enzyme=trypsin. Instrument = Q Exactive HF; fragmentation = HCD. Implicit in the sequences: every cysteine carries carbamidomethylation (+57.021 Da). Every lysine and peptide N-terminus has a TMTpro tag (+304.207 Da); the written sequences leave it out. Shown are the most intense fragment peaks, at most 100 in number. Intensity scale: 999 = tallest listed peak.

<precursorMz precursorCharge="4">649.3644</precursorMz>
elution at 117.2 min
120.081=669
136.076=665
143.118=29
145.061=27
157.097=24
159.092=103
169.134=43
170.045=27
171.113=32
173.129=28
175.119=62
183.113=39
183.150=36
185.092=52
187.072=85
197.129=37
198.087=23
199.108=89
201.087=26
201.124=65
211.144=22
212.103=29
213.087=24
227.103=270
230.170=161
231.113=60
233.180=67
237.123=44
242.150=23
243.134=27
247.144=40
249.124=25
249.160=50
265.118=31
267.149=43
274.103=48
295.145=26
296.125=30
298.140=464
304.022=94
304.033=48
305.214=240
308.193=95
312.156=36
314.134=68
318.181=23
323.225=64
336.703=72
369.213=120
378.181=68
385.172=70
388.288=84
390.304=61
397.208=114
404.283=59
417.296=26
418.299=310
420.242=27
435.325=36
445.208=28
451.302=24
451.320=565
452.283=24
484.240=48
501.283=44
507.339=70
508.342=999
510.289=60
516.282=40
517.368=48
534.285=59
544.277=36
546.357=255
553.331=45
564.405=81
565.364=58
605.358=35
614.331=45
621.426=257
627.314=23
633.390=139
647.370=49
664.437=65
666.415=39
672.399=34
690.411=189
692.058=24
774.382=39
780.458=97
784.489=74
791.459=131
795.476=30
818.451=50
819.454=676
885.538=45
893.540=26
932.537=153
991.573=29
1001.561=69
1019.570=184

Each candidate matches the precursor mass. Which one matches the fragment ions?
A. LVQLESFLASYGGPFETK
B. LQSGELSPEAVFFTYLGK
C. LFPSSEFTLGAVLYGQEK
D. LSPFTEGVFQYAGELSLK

B - LQSGELSPEAVFFTYLGK. Matched ions (b and y): 3 for A, 12 for B, 3 for C and 3 for D.

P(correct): 99%
Peak labels:
120.081: imm F
136.076: imm Y
143.118: AV-CO internal
145.061: SG internal
157.097: SP-CO internal
171.113: AV internal
173.129: LS-CO internal
183.113: LS-H2O internal
185.092: SP internal
187.072: GE internal
199.108: PE-CO internal
201.087: EA internal
201.124: LS internal
227.103: PE internal
231.113: FT-H2O internal
237.123: TY-CO internal
243.134: EL internal
247.144: VF internal
249.124: FT internal
265.118: TY internal
267.149: FF-CO internal
274.103: SGE internal
295.145: FF internal
296.125: SPE-H2O internal
298.140: PEA internal
305.214: tag ion
314.134: SPE internal
318.181: AVF internal
385.172: SPEA internal
390.304: a1
397.208: PEAV internal
418.299: b1
451.320: y1
508.342: y2
544.277: PEAVF internal
546.357: b2
621.426: y3
633.390: b3
672.399: b4-H2O
690.411: b4
784.489: y4
791.459: a5
819.454: b5
885.538: y5
932.537: b6
991.573: a7
1001.561: b7-H2O
1019.570: b7